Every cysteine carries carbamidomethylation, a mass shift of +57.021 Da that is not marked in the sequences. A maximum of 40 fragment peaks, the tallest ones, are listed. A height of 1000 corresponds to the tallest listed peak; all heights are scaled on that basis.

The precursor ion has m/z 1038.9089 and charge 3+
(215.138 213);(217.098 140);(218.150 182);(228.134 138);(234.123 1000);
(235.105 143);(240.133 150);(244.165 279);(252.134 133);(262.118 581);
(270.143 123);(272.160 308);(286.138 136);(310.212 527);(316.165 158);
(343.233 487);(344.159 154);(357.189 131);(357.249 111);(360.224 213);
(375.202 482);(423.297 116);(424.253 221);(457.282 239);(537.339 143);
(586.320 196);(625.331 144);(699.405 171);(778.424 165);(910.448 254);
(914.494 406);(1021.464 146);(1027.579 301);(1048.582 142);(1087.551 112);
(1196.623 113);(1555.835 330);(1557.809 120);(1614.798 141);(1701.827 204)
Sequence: IPVINPATQNIIGDIPAATKEDVDVAVAAAK (90%)
Modifications: none
Calculated mass: 3113.6972 Da
Explained intensity: 34%
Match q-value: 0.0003
Neutral mass: 3113.705 Da
Ions assigned:
(215.138 213) <?>;(217.098 140) <?>;(218.150 182) <y2>;(228.134 138) <?>;(234.123 1000) <?>;
(235.105 143) <?>;(240.133 150) <internal-PAA>;(244.165 279) <?>;(252.134 133) <internal-PAT-H2O>;(262.118 581) <?>;
(270.143 123) <internal-PAT>;(272.160 308) <y3-NH3>;(286.138 136) <internal-IGD>;(310.212 527) <b3>;(316.165 158) <?>;
(343.233 487) <?>;(344.159 154) <internal-TQN>;(357.189 131) <?>;(357.249 111) <?>;(360.224 213) <y4>;
(375.202 482) <?>;(423.297 116) <b4>;(424.253 221) <internal-PVIN>;(457.282 239) <?>;(537.339 143) <b5>;
(586.320 196) <?>;(625.331 144) <internal-PATQNI>;(699.405 171) <?>;(778.424 165) <y16^2+>;(910.448 254) <?>;
(914.494 406) <?>;(1021.464 146) <?>;(1027.579 301) <?>;(1048.582 142) <b10>;(1087.551 112) <?>;
(1196.623 113) <?>;(1555.835 330) <y16>;(1557.809 120) <?>;(1614.798 141) <?>;(1701.827 204) <?>
Likely co-fragmented peptide: NFLSGSDDNVISQIENPVK, charge 2, m/z 1038.51; its peaks: b2 = 262.118, y3 = 343.233, b3 = 375.202, y5 = 586.320, y6 = 699.405, y8 = 914.494, y9 = 1027.579, y15 = 1614.798, y16 = 1701.827

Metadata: Digested with trypsin. Note that fragmentation was by HCD.